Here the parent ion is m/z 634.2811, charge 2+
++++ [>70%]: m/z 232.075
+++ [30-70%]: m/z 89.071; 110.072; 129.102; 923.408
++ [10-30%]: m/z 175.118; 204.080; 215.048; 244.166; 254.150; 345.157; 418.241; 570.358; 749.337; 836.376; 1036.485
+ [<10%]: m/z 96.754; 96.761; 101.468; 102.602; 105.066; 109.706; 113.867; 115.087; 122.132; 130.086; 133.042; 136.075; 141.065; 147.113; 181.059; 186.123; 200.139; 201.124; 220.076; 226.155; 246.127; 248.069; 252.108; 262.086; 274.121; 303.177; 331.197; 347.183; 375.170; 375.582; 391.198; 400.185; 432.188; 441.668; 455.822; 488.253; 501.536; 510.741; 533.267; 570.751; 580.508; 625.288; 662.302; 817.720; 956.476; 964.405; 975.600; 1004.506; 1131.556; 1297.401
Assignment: AC(cam)ISSSEDGSVR (confidence 0.99)
Mods: carbamidomethylation on C2
Calculated mass: 1266.5510 Da
Precursor error: -2.7 ppm
Explained intensity: 51%
Bond coverage: 8 of 11
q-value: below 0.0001
Protein match: Uncharacterized protein (TRIADDRAFT_59146, B3S4N0)
Position in protein: 129-140
Neutral mass: 1266.548 Da
Matched peaks:
175.118  y1 +R
418.241  y4 +GSV
533.267  y5 +D
662.302  y6 +E
749.337  y7 +S
375.170  y7^2
836.376  y8 +S
923.408  y9 +S
1036.485  y10 +I
232.075  b2 +AC(cam)
345.157  b3 +I
432.188  b4 +S
204.080  a2
625.288  precursor-H2O^2
201.124  internal-IS
246.127  internal-C(cam)I-CO
274.121  internal-C(cam)I
133.042  imm. C(cam)

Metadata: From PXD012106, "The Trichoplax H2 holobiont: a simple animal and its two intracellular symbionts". Sample origin: Trichoplax sp. H2. Conditions of this sample: material: whole animals. Proteolytic enzyme: trypsin. Measured on Q Exactive (HCD).